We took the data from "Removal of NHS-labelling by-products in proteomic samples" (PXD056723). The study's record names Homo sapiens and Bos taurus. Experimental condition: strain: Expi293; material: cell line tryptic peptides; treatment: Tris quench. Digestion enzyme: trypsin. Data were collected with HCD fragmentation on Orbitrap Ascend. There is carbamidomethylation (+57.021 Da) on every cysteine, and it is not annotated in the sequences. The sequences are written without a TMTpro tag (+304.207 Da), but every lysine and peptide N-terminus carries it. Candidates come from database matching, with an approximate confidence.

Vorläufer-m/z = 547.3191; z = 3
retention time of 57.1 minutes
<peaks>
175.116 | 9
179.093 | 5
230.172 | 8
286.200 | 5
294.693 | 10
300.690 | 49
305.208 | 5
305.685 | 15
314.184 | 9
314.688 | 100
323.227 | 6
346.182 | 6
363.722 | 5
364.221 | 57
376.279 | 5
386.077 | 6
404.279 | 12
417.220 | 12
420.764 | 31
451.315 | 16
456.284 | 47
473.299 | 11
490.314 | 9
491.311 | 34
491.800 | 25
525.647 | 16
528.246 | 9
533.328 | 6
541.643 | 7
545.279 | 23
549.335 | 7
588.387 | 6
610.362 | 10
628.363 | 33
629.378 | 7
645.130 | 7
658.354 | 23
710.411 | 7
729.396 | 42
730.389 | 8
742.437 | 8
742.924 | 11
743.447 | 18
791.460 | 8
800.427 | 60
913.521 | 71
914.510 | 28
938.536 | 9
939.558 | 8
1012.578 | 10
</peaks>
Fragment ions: 175.12 y1+, 346.18 y3+, 417.22 y4+, 545.28 y5+, 658.35 y6+, 729.40 y7+, 800.43 y8+, 913.52 y9+, 1012.58 y10+, 404.28 b1+, 491.31 b2+, 628.36 b3+, 314.69 b3++, 364.22 b4++, 420.76 b5++, 456.28 b6++, 491.80 b7++, 528.25 y5-NH3+, 473.30 b2-H2O+, 610.36 b3-H2O+, 305.69 b3-H2O++, 376.28 a1+, 541.64 prec-NH3+++
Peptide matches:
#1 VSHVLAALQAGNR, 99%
Modified residues: only the fixed ones
Monoisotopic mass: 1638.9490 Da
Intensity explained: 69%
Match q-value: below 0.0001
Order not shown by the fragments: G11-N12